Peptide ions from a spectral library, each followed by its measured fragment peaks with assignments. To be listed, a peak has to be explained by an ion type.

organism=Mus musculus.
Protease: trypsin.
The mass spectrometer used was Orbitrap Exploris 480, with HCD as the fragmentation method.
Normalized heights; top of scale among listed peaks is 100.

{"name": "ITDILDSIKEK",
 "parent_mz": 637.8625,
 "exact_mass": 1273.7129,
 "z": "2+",
 "mz_values": [129.102,130.086,147.113,173.128,183.113,187.144,189.087,197.129,199.071,199.180,201.123,215.139,217.081,227.175,229.119,242.185,258.144,276.155,298.140,302.170,312.155,316.151,330.166,342.204,386.242,404.250,415.254,429.235,443.249,457.229,473.281,517.336,581.325,604.365,719.393,814.464,832.477,945.562,1042.582,1060.588,1143.628,1161.635],
 "intensity_values": [89,16,31,6,7,67,7,17,6,6,40,40,20,7,21,8,18,16,12,6,42,13,83,9,8,44,21,9,18,8,7,13,17,44,71,7,100,36,7,87,7,53],
 "annotation": ["y1-H2O","y1-NH3","y1","internal SI-CO","internal SI-H2O","a2","internal TD-CO","b2-H2O","internal TD-H2O","internal IL-CO","internal SI","b2","internal TD","internal IL","internal DI","internal IK","y2-H2O","y2","internal LDS-H2O","a3","b3-H2O","internal LDS","b3","internal DIL","y3-H2O","y3","a4","internal ILDS","b4","internal DILD","y8++","y4","y10++","y5","y6","y7-H2O","y7","y8","y9-H2O","y9","y10-H2O","y10"]}
Assignment confidence: 99%

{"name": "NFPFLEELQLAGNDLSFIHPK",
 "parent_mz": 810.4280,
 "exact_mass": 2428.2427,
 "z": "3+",
 "mz_values": [110.071,120.081,129.102,147.112,234.123,244.166,262.118,381.222,641.377,728.412,1127.584,1198.618,1311.710],
 "intensity_values": [14,100,15,8,58,15,8,11,7,14,20,17,11],
 "annotation": ["Imm-H","Imm-F","y1-H2O","y1","a2","y2","b2","y3","y5","y6","y10","y11","y12"]}
Assignment confidence: 90%